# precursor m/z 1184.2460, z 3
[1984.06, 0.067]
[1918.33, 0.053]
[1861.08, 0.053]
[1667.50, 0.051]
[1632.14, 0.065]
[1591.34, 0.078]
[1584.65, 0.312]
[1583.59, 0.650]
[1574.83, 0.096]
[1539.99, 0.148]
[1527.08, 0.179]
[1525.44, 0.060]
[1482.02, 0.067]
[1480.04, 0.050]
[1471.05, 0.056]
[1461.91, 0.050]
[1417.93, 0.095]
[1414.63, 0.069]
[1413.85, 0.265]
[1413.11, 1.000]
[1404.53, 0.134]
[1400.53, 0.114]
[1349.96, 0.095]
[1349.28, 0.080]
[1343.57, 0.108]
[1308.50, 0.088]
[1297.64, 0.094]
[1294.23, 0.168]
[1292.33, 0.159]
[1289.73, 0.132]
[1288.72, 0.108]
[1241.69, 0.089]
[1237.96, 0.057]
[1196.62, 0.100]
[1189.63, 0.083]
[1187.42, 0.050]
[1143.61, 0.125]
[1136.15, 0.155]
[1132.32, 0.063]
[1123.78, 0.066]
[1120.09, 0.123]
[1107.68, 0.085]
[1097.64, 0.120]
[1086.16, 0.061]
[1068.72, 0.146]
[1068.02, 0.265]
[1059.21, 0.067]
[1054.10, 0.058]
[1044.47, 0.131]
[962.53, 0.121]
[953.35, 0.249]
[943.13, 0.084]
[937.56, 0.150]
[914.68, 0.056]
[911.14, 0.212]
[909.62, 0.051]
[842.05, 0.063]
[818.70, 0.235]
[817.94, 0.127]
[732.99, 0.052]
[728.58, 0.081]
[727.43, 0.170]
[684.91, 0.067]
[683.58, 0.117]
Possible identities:
  VRDLGGTVHSVDEVVAGETLVEYRNQPQDPSPS (good)
Modified residues: none
Formula: C151H240N44O55
Calculated monoisotopic mass: 3549.7336 Da
Precursor mass error: -4.9 ppm
Explained intensity: 31%
Peak annotations:
727.43  y7
1288.72  y11
1044.47  y19++
1308.50  y24++
683.58  b13++
732.99  b14++ +V
817.94  b16++ +VA
911.14  b18++ +GE
1068.02  b21++ +TLV
1132.32  b22++ +E
1413.11  b26++
1400.53  y12-NH3
1417.93  y26-H2O++ or y12
728.58  y7 13C

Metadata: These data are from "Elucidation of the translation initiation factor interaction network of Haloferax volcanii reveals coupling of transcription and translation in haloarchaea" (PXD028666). The sample was prepared from Haloferax volcanii. The sample: material: cytoplasmic extract, nickel affinity eluate; extract: His6-tag co-affinity isolation, tryptic digest. Enzyme: trypsin. Spectra were acquired by CID fragmentation; the instrument was LTQ Orbitrap Velos. Low-resolution MS/MS; allow 0.5 m/z on fragment masses.